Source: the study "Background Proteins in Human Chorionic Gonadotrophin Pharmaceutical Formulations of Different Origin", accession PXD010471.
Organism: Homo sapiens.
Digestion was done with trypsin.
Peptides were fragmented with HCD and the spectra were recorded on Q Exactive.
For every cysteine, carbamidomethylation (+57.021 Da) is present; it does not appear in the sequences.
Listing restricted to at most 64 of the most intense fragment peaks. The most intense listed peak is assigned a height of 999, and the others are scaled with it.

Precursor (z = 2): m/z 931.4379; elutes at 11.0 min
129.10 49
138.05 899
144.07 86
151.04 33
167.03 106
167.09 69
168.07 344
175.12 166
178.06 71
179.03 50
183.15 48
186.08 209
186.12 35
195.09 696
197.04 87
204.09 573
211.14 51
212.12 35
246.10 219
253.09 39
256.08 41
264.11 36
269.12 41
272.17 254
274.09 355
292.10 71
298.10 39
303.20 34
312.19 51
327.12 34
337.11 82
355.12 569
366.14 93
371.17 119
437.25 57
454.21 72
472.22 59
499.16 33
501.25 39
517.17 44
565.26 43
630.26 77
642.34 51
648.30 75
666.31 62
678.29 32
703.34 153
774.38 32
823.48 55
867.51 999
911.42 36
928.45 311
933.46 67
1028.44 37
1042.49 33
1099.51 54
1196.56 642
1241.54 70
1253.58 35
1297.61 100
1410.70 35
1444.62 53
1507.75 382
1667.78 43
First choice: GHCPLTPGNPGAPSSQER, 99%
Molecular formula: C76H120N26O27S
Calculated monoisotopic mass: 1860.8537 Da
Intensity explained: 41%
Bond coverage: 10 of 17
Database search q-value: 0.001
Protein's organism: Homo sapiens
Precursor neutral mass: 1860.861 Da
Peaks accounted for: 167.09 [a2]; 175.12 [y1]; 195.09 [b2]; 269.12 [int. PGN]; 312.19 [int. PLT]; 327.12 [a3]; 337.11 [b3-H2O]; 355.12 [b3]; 371.17 [int. CPL]; 472.22 [int. CPLT]; 565.26 [b5]; 648.30 [b6-H2O]; 666.31 [b6]; 703.34 [y6]; 911.42 [y9-NH3]; 928.45 [y9]; 1042.49 [y10]; 1099.51 [y11]; 1196.56 [y12]; 1297.61 [y13]; 1410.70 [y14]; 1507.75 [y15]; 1667.78 [y16]